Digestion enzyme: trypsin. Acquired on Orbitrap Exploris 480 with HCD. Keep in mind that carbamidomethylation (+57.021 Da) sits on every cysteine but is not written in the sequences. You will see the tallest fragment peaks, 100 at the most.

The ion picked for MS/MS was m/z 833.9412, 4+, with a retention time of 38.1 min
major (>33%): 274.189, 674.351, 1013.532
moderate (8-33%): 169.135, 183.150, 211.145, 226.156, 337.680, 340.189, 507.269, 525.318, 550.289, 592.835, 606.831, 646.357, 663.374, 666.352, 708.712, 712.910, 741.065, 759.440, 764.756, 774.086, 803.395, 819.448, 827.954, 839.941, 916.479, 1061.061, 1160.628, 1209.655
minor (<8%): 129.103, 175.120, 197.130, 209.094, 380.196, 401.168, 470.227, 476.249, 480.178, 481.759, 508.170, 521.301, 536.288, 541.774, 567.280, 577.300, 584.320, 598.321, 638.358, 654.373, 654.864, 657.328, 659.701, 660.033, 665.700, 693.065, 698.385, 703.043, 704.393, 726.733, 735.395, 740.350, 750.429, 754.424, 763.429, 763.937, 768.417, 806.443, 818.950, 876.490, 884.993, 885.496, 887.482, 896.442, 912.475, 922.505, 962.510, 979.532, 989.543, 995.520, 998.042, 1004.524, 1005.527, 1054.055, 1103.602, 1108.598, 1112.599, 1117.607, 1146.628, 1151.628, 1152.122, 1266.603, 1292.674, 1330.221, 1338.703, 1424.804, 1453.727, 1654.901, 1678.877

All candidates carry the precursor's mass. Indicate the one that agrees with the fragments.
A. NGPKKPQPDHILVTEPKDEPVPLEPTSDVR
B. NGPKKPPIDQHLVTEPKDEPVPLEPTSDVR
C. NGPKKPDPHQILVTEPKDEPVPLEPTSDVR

Candidate A: NGPKKPQPDHILVTEPKDEPVPLEPTSDVR.

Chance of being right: 99%
Ions assigned: y1 +R 175.120; y2 +V 274.189; y4 +SD 476.249; y5 +T 577.300; y6 +P 674.351; y6(2+) 337.680; y7 +E 803.395; y8 +L 916.479; y9 +P 1013.532; y9(2+) 507.269; y10 +V 1112.599; y11 +P 1209.655; y12 +E 1338.703; y13 +D 1453.727; y15 +PK 1678.877; y15(2+) 839.941; y18(2+) +VTE 1004.524; y19(2+) +L 1061.061; y20(2+) +I 1117.607; y26(3+) 979.532; b5 525.318; b7 +PQ 750.429; b9 +PD 962.510; b9(2+) 481.759; b10(2+) +H 550.289; b11(2+) +I 606.831; b12(2+) +L 663.374; b13 +V 1424.804; b13(2+) 712.910; b14(2+) +T 763.429; b15 +E 1654.901; b15(2+) 827.954; b18(2+) +PKD 998.042; b18(3+) 665.700; b19(3+) +E 708.712; b20(3+) +P 741.065; b21(2+) +V 1160.628; b21(3+) 774.086; b22(3+) +P 806.443; b24(2+) +LE 1330.221; y6-NH3 657.328; y9-H2O 995.520; y20-H2O(2+) 1108.598; b4-NH3 380.196; b10-NH3(2+) 541.774; b11-NH3(2+) 598.321; b12-H2O(2+) 654.373; b12-NH3(2+) 654.864; b13-NH3(2+) 704.393; b14-H2O(2+) 754.424; b15-H2O(2+) 818.950; b15-NH3(2+) 819.448; b19-NH3(2+) 1054.055; b21-H2O(2+) 1151.628; b21-NH3(2+) 1152.122; internal PV-CO 169.135; internal PL-CO 183.150; internal PV 197.130; internal PL 211.145; internal PK 226.156; internal PLE 340.189; internal PTSD 401.168; internal EPKD 470.227; internal PKDEP 567.280; internal PKDEPV 666.352; b14(2+) 13C 763.937